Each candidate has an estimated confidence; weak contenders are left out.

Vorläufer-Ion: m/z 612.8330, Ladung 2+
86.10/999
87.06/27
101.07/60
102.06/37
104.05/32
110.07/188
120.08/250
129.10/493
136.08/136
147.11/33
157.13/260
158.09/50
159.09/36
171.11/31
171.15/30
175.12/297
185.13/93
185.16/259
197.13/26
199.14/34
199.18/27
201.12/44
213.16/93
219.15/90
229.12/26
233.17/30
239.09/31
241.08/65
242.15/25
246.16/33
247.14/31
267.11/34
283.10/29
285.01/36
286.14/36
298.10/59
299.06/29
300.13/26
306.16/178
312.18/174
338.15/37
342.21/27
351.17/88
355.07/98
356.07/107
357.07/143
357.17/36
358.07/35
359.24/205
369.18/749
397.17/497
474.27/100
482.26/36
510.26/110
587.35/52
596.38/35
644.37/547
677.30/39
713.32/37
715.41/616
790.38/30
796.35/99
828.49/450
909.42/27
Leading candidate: (pyro)-QEGVLAGLDLAR
Reliability: confident, 99%
Next best: n/a
Calculated mass: 1223.6510 Da
Error: +0.4 ppm
Share of listed intensity explained: 68%
Precursor neutral mass: 1223.651 Da
Peak annotations: 86.10 imm. L/I | 101.07 imm. Q | 102.06 imm. E | 157.13 int LA-CO | 158.09 y1-NH3 | 171.11 int GL | 175.12 y1 | 185.13 int LA | 185.16 int VL-CO | 201.12 int LD-CO | 213.16 int VL | 229.12 int LD | 241.08 b2 | 242.15 int LAG | 246.16 y2 | 286.14 int EGV | 298.10 b3 | 342.21 y3-NH3 | 357.17 int AGLD | 359.24 y3 | 369.18 a4 | 397.17 b4 | 474.27 y4 | 482.26 a5 | 510.26 b5 | 587.35 y5 | 644.37 y6 | 715.41 y7 | 828.49 y8

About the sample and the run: Protease used: trypsin. Instrument of acquisition: Q Exactive.